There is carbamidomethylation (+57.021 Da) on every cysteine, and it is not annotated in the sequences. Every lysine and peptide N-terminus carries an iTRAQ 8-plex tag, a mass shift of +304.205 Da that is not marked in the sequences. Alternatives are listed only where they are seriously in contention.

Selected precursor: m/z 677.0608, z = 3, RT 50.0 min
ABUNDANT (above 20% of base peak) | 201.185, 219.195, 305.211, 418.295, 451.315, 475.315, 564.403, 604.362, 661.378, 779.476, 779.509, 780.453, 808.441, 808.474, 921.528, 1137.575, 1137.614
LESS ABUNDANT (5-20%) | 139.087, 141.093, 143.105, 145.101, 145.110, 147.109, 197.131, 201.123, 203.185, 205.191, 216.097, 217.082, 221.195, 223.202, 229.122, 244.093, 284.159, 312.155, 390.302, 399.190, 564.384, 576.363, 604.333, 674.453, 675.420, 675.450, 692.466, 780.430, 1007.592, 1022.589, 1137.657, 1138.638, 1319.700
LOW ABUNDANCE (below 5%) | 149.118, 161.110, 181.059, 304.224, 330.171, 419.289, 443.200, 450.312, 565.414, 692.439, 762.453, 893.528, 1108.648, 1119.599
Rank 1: IGEGFLTDLSQLK, 0.99
Mods: only the fixed ones; Error: -5.5 ppm; Bond coverage: 11 of 12; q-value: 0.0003; Protein: Alpha-1,4 glucan phosphorylase (PYGL, A0ABI7VWS2); Taxon: Felis catus; Precursor neutral mass: 2028.161 Da; Stretches of unproven order: L9-S10
Ions assigned: 451.315 y1, 564.403 y2, 692.466 y3, 1007.592 y6, 1108.648 y7, 418.295 b1, 475.315 b2, 604.362 b3, 661.378 b4, 808.441 b5, 921.528 b6, 1022.589 b7, 1137.614 b8, 762.453 y4-NH3, 1119.599 b8-H2O, 1319.700 b10-H2O, 390.302 a1, 576.363 a3, 780.453 a5, 201.123 int. LS, 216.097 int. SQ, 217.082 int. TD, 244.093 int. GEG, 305.211 cleaved tag

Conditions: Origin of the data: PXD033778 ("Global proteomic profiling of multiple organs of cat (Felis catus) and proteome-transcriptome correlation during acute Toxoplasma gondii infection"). The analysed material came from Felis catus. Sample details: time: 7 days post-infection. Proteolysis was carried out with trypsin. MS used: TripleTOF 5600.